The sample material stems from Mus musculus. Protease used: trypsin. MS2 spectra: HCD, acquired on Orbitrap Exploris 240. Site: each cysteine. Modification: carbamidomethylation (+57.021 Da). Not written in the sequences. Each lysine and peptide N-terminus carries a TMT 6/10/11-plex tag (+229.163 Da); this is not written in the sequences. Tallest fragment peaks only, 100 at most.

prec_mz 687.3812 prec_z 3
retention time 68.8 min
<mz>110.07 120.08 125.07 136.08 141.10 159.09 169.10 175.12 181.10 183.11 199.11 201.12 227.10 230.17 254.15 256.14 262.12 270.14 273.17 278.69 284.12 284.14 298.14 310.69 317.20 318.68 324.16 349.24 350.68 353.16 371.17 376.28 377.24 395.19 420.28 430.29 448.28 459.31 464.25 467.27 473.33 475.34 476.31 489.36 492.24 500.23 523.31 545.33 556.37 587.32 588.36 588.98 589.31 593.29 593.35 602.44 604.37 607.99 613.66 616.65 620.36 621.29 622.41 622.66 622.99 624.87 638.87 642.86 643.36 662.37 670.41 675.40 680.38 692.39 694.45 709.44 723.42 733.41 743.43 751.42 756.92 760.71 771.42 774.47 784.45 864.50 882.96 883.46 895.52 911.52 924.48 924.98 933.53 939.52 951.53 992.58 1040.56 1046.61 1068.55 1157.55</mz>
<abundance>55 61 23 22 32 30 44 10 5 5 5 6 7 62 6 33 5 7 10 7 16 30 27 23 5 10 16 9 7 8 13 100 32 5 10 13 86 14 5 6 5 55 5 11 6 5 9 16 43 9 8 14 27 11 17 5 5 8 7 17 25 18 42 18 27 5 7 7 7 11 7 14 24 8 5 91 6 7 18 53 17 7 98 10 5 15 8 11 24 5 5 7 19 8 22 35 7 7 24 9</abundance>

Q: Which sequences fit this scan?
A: FAPPEPAEPWSFVK (confidence 0.99)

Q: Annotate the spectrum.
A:
y1 376.28
b5 771.42
y4 709.44
b2 448.28
cleaved tag 230.17
imm(F) 120.08
y2 475.34
y3 622.41
y6 992.58
b1 377.24
imm(W) 159.09
internal EPA 298.14
b8 1068.55
y5 895.52
internal PPEPAE 621.29
a5 743.43
internal PPE 324.16
b3 545.33
internal PWS 371.17
a2 420.28
a1 349.24
internal PWS-18 353.16
b7 939.52
a8 1040.56
internal PPEPA 492.24
internal APPE 395.19
a7 911.52

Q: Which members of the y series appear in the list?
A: y1, y2, y3, y4, y5 and y6.